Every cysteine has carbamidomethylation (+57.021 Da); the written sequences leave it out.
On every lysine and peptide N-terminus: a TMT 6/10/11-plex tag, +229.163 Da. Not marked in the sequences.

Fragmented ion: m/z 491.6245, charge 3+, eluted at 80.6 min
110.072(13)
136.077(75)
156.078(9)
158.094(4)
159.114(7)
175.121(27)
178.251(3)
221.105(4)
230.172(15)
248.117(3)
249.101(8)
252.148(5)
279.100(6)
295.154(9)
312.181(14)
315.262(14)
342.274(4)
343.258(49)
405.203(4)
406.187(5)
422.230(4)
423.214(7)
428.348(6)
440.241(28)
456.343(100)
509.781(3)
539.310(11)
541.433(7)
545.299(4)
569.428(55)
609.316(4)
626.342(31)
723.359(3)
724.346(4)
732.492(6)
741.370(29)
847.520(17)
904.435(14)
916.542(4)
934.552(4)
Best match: ILIYDSVQHR (99%)
Modifications: only the fixed ones; Precursor error: +11.3 ppm; Share of listed intensity explained: 91%; Cleavages seen: 9 of 9; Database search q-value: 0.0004; Protein match: tRNA 2-selenouridine synthase (Dhaf_3130, B8G092); Location: 238-247; Protein's organism: Desulfitobacterium hafniense; Specificity: one end was not made by the enzyme; Order taken from the database: none
Fragment annotation: 110.072 -> imm(H); 136.077 -> imm(Y); 158.094 -> y1-NH3; 175.121 -> y1; 230.172 -> tag ion; 279.100 -> YD internal; 295.154 -> y2-NH3; 312.181 -> y2; 315.262 -> a1; 343.258 -> b1; 422.230 -> y3-H2O; 423.214 -> y3-NH3; 428.348 -> a2; 440.241 -> y3; 456.343 -> b2; 539.310 -> y4; 541.433 -> a3; 569.428 -> b3; 609.316 -> y5-NH3; 626.342 -> y5; 723.359 -> y6-H2O; 724.346 -> y6-NH3; 732.492 -> b4; 741.370 -> y6; 847.520 -> b5; 904.435 -> y7; 916.542 -> b6-H2O; 934.552 -> b6

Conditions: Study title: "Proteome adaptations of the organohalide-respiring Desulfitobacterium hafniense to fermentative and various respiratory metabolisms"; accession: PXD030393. The sample under study is from Desulfitobacterium hafniense DCB-2. Conditions of this sample: strain: DCB-2; material: cells; extract: OFF-Gel peptide fraction; fraction: 10. Proteins were subjected to digestion with trypsin. The fragmentation method was HCD, and the measurements were made on Orbitrap Fusion Lumos.